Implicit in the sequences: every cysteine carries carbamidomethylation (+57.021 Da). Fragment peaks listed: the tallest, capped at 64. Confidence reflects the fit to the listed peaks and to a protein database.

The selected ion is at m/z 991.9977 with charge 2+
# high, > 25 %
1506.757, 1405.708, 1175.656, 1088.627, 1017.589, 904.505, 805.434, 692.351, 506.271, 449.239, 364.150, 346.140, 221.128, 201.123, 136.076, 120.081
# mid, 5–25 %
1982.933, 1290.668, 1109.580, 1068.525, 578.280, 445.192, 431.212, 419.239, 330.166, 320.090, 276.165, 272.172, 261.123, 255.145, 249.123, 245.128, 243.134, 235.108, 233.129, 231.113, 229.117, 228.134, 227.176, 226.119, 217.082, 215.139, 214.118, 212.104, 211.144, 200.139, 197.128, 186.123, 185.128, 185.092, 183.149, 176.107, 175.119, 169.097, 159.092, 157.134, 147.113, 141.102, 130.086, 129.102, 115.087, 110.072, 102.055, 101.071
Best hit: FTDITDDSALVIWSFPR (prob. 0.99)
Chemical formula: C92H135N21O28; Theoretical neutral mass: 1981.9785 Da; Backbone bonds with an ion: 14 of 16; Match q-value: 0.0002; Protein: Fibronectin (fn1b, A2CEW3); Protein positions: 1007-1023; Observed mass: 1981.981 Da; Order taken from the database: F1-T2
Peak annotations:
120.081,imm. F
157.134,internal AL-28
159.092,imm. W
175.119,y1
185.128,internal AL
197.128,internal IT-18
201.123,internal DI-28
215.139,internal IT
217.082,internal TD
221.128,a2
229.117,internal DI
231.113,b2-18
235.108,internal SF
245.128,internal FP
249.123,b2
255.145,y2-17
272.172,y2
330.166,internal TDI
346.140,b3-18
364.150,b3
419.239,y3
431.212,internal TDIT
445.192,internal DITD
506.271,y4
578.280,b5
692.351,y5
805.434,y6
904.505,y7
1017.589,y8
1088.627,y9
1175.656,y10
1405.708,y12
1506.757,y13

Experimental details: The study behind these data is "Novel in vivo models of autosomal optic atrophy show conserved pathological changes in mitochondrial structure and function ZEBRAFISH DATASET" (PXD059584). Species: Danio rerio. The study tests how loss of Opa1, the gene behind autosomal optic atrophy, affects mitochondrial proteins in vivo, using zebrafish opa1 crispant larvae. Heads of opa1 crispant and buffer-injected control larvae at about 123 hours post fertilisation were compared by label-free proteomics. Experimental condition: material: larval heads. The protease used was trypsin. MS used: Q Exactive. Peaks come from MaxQuant's processed lists, in which most multiply charged fragments are given as 1+.